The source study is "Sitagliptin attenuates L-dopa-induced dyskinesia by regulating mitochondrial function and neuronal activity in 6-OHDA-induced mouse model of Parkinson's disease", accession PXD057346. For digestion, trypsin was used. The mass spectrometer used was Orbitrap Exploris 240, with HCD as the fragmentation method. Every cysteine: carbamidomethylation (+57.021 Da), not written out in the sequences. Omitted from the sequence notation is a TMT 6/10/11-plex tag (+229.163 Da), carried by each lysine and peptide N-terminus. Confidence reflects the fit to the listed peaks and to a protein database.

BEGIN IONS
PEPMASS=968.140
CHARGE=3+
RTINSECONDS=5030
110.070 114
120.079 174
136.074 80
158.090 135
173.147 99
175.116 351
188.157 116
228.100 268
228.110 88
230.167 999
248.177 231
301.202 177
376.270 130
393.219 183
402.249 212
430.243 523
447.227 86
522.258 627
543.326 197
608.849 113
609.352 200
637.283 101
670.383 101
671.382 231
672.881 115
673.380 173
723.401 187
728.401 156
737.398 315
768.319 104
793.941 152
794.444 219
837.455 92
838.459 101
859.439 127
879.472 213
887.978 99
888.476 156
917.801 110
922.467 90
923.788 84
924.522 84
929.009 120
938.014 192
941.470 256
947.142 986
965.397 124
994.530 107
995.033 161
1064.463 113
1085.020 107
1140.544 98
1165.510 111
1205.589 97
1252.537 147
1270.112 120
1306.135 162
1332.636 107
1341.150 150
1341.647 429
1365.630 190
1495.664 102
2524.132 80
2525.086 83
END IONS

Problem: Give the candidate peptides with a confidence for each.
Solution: AEIQGMKQELSTVNM[+15.9949]MDEFAR, 95%

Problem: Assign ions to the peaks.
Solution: 230.167 (tag ion), 522.258 (y4), 430.243 (b2), 175.116 (y1), 737.398 (b9++), 671.382 (b4), 794.444 (b10++ M+1), 879.472 (b12-NH3++), 402.249 (a2), 543.326 (b3), 1365.630 (y12-CH4SO), 393.219 (y3), 301.202 (b1), 120.079 (F immonium), 673.380 (b8++ M+1), 995.033 (b14++ M+1), 888.476 (b12++ M+1), 728.401 (b5), 793.941 (b10++), 1252.537 (y11-CH4SO), 158.090 (y1-NH3), 859.439 (b6), 965.397 (y8-CH4SO), 672.881 (b8++), 608.849 (b7++), 1064.463 (y9-CH4SO), 1165.510 (y10-CH4SO), 994.530 (b14++), 768.319 (y6), 637.283 (y5), 887.978 (b12++), 837.455 (b11++)

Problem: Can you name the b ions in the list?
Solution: b1, b2, b3, b4, b5, b6, b7, b8, b9, b10, b11, b12 and b14.